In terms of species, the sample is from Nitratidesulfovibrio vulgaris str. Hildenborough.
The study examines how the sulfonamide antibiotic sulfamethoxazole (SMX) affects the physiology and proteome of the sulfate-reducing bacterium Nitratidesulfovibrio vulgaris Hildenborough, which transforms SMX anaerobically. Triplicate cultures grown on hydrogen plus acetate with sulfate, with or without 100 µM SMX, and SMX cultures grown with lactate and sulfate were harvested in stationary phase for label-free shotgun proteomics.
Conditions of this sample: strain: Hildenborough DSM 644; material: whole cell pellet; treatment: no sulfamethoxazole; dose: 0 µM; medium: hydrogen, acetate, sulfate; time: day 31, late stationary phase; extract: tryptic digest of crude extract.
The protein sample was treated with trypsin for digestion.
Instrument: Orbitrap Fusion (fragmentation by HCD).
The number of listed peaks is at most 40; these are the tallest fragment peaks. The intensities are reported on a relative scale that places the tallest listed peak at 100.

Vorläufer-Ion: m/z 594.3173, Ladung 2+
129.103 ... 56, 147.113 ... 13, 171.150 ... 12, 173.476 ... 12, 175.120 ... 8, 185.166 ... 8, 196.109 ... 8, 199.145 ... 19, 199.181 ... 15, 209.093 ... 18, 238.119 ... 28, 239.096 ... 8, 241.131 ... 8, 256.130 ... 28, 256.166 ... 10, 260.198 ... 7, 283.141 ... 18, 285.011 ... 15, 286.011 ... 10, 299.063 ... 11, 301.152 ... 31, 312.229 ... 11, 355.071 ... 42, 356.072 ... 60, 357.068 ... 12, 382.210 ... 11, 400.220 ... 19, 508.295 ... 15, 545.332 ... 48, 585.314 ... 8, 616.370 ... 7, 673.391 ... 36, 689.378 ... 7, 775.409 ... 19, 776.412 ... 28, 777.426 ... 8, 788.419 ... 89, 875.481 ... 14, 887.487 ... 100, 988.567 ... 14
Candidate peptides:
  [Carbamidomethyl]-DKVDGAPSTLK, probability 85%
  D[Carbamidomethyl]KVDGAPSTLK, probability 5%
Modifications: carbamidomethylation on the N-terminus
Chemical formula: C50H86N14O19
Theoretical neutral mass: 1186.6194 Da
From protein: Large ribosomal subunit protein bL12 (rplL, Q727C8)
Protein positions: 92-102
Observed mass: 1186.620 Da
Fragment matches (top candidate): [(129.103, "y1-18"), (147.113, "y1"), (238.119, "APS-18 internal"), (256.130, "APS internal"), (260.198, "y2"), (283.141, "b2-18"), (301.152, "b2"), (382.210, "b3-18"), (400.220, "b3"), (508.295, "y10^2+"), (545.332, "y5"), (585.314, "precursor-18^2+"), (616.370, "y6"), (673.391, "y7"), (788.419, "y8"), (887.487, "y9")]